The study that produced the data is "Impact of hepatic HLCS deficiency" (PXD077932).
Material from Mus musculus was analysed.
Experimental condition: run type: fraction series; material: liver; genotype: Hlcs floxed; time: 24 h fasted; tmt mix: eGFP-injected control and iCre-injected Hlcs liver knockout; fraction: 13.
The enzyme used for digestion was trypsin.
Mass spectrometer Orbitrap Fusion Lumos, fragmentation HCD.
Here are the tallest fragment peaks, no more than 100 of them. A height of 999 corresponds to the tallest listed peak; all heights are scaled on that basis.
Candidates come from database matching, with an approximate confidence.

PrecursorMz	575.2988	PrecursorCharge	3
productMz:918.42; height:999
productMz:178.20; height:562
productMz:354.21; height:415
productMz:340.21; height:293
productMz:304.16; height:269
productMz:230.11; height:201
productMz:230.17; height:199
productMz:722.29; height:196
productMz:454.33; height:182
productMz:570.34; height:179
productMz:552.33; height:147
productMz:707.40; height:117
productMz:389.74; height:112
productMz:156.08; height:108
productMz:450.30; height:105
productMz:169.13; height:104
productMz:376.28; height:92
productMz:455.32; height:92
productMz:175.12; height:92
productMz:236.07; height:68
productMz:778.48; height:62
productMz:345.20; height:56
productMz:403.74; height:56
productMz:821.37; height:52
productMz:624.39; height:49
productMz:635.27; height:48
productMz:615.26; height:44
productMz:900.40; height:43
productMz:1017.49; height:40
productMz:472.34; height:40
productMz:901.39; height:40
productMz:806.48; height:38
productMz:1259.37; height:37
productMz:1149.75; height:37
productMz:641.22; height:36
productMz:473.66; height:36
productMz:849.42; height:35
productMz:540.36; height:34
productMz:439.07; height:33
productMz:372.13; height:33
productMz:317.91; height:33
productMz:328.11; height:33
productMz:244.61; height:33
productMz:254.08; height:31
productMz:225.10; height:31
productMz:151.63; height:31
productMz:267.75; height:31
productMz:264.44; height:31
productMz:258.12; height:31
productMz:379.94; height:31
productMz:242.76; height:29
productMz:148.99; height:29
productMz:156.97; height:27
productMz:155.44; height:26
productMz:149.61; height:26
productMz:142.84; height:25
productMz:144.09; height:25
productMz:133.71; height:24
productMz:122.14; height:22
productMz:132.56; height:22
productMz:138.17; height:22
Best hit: K(tmt)PDHVPVSSEDER
Assignment confidence: highly likely, 95%
Modifications: a TMT 6/10/11-plex tag on K1 | Cleavages seen: 9 of 12 | Protein's organism: Mus musculus | Stretches of unproven order: K1-P2, S9-D11
Annotated peaks: 175.12 y1, 230.17 intact tag, 304.16 y2, 345.20 b4-H2O 2+, 354.21 b4 2+, 403.74 b5 2+, 455.32 b2, 552.33 b3-H2O, 570.34 b3, 615.26 internal PVSSED, 635.27 y5, 707.40 b4, 722.29 y6, 778.48 a5, 806.48 b5, 821.37 y7, 900.40 y8-H2O, 901.39 y8-NH3, 918.42 y8, 1017.49 y9